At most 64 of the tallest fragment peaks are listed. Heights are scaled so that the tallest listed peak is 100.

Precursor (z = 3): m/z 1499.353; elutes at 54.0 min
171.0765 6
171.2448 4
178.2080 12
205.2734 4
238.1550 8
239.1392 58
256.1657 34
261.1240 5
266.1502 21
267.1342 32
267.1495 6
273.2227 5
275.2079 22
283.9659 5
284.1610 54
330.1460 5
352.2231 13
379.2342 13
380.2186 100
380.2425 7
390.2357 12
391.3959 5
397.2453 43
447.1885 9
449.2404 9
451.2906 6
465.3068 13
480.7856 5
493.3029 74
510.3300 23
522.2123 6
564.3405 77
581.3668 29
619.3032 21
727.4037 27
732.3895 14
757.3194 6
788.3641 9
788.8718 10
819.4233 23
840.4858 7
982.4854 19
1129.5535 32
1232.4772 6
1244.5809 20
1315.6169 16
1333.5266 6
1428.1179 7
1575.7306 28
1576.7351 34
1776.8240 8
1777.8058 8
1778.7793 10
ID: no peptide assigned
Neutral mass: 4495.037 Da

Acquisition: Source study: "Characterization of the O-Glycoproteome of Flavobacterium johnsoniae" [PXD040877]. The sample comes from Flavobacterium johnsoniae UW101. Sample details: strain: UW101; extract: SDS-PAGE gel bands, trypsin digest. Enzyme: trypsin. The experiment used Orbitrap Fusion Lumos as its mass spectrometer.